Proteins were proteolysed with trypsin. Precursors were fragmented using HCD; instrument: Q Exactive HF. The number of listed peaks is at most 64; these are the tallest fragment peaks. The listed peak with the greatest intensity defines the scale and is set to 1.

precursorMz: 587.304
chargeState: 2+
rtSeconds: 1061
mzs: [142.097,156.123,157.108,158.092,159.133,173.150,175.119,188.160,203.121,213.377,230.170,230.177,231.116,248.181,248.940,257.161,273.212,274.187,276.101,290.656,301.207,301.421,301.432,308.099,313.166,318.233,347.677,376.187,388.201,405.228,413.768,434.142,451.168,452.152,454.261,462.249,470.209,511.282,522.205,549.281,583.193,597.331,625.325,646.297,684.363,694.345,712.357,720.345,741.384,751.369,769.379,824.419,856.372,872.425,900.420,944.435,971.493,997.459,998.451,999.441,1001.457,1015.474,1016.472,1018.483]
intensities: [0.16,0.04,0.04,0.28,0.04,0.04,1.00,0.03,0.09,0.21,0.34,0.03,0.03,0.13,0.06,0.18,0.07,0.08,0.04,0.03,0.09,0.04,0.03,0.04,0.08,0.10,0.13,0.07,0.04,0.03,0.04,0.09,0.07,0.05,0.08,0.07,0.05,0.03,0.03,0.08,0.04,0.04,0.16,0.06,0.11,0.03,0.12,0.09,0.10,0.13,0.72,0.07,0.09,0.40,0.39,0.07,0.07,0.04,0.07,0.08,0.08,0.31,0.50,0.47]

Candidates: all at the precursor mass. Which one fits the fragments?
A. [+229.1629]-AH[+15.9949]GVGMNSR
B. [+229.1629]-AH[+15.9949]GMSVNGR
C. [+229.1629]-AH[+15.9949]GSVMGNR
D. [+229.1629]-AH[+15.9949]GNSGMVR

D, namely [+229.1629]-AH[+15.9949]GNSGMVR. Tally of matched b and y ions: 6 for A, 5 for B, 5 for C and 14 for D.

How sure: 90%
Peak identities:
157.108  y1-H2O+
158.092  y1-NH3+
175.119  y1+
203.121  int. MV-CO
230.170  intact tag
231.116  int. MV
257.161  y2-NH3+
273.212  a1+
274.187  y2+
276.101  int. SGM
301.207  b1+
313.166  b4++
347.677  b5-H2O++
376.187  b6-H2O++
388.201  y3-NH3+
405.228  y3+
454.261  b2+
462.249  y4+
511.282  b3+
549.281  y5+
597.331  a4+
625.325  b4+
646.297  y6-NH3+
684.363  a5+
694.345  b5-H2O+
712.357  b5+
720.345  y7+
741.384  a6+
751.369  b6-H2O+
769.379  b6+
856.372  y8-NH3+
872.425  a7+
900.420  b7+